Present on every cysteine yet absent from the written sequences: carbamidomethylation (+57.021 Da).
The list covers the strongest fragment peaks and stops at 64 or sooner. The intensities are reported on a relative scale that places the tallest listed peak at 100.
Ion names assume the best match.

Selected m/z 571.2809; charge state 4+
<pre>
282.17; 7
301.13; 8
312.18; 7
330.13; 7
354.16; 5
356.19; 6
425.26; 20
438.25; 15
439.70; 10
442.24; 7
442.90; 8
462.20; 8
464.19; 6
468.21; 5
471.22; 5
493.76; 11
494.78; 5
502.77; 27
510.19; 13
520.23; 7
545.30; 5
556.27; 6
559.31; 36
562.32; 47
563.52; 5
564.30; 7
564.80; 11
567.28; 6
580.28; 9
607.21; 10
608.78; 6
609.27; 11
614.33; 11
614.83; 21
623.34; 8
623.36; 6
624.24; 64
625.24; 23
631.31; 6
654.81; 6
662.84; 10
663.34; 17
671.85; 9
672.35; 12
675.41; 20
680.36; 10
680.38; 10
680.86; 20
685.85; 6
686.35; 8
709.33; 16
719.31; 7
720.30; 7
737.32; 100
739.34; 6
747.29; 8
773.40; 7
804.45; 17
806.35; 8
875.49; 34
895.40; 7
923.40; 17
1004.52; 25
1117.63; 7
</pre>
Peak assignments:
312.18 → y2
425.26 → y3
562.32 → y4
675.41 → y5
804.45 → y6
875.49 → y7
438.25 → y7++
1004.52 → y8
502.77 → y8++
559.31 → y9++
623.34 → y10++
680.36 → y11++
773.40 → y12++
510.19 → b5
624.24 → b6
737.32 → b7
923.40 → b8
462.20 → b8++
545.30 → y4-NH3
493.76 → y8-H2O++
614.33 → y10-H2O++
614.83 → y10-NH3++
671.85 → y11-NH3++
607.21 → b6-NH3
719.31 → b7-H2O
720.30 → b7-NH3
709.33 → a7
895.40 → a8
301.13 → int(WN)
330.13 → int(EAE)
356.19 → int(NQL)
672.35 → y11-NH3++ isotope
Suggested sequence: GADHENLWNQLEAEIHLHR [0.99]
Molecular formula: C99H148N32O31
Bonds covered: 13 of 18
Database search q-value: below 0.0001
Precursor neutral mass: 2281.094 Da
Order taken from the database: G1-E5, H18-R19

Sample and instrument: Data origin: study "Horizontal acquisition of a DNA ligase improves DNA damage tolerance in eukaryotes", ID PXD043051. Taxon: Adineta vaga. The sample was digested using trypsin. Data were collected on timsTOF Pro.